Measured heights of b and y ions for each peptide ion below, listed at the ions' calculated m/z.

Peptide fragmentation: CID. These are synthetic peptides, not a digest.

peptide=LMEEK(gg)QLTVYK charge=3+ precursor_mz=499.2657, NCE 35
147.113(20) = y1
245.132(290) = b2
255.650(10) = y4++
310.176(210) = y2
312.192(40) = y5++
373.181(100) = b5++
374.174(270) = b3
376.221(80) = y6++
409.245(190) = y3
437.210(260) = b6++
503.217(70) = b4
510.292(760) = y4
544.276(70) = b8++
561.811(110) = y8++
593.810(40) = b9++
623.376(520) = y5
626.333(1000) = y9++
675.342(40) = b10++
691.853(580) = y10++
745.355(70) = b5
751.435(160) = y6
873.413(80) = b6

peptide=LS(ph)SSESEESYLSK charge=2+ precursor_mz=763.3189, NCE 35
234.145(200) = y2
281.090(100) = b2
347.229(260) = y3
363.687(150) = y6++
368.122(40) = b3
428.208(50) = y7++
455.154(60) = b4
510.292(240) = y4
536.246(40) = y9++
579.762(80) = y10++
584.196(200) = b5
597.324(420) = y5
623.278(180) = y11++
671.228(250) = b6
706.777(450) = y12++
726.367(520) = y6
800.271(40) = b7
855.409(270) = y7
929.314(120) = b8
942.441(1000) = y8
1016.346(40) = b9
1071.484(210) = y9
1158.516(300) = y10
1179.409(20) = b10
1245.548(150) = y11
1292.493(80) = b11
1379.525(90) = b12

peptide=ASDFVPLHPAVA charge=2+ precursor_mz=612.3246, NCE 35
274.103(20) = b3
357.213(30) = y4
421.172(70) = b4
494.272(30) = y5
518.267(20) = b10++
520.240(490) = b5
567.801(100) = b11++
576.806(10) = y11++
704.409(1000) = y7
730.377(20) = b7
803.477(130) = y8
867.436(40) = b8
950.546(30) = y9
1035.526(10) = b10
1065.573(20) = y10